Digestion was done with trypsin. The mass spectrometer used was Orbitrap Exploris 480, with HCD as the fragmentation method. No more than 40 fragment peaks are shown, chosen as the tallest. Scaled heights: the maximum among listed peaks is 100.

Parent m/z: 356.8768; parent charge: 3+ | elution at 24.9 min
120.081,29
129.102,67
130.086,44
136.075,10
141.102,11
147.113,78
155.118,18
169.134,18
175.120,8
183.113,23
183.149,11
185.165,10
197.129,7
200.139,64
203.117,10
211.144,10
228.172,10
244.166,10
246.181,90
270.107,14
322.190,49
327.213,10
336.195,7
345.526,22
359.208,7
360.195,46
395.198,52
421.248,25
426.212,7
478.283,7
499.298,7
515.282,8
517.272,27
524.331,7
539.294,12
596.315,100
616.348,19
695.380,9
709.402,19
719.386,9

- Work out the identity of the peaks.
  [(147.11, "y1 +K"), (246.18, "y2 +V"), (515.28, "y5 +PGD"), (336.20, "y6++ +R"), (421.25, "y8++ +GL"), (129.10, "y1-H2O"), (130.09, "y1-NH3"), (228.17, "y2-H2O"), (200.14, "a2"), (270.11, "int. PGD"), (327.21, "int. GLR"), (426.21, "int. RPGD")]

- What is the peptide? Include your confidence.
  {"NLGLRPGDVK": 0.99}

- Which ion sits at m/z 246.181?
  m/z 246.181, ion y2, the last 2 residues (VK), charge 1+.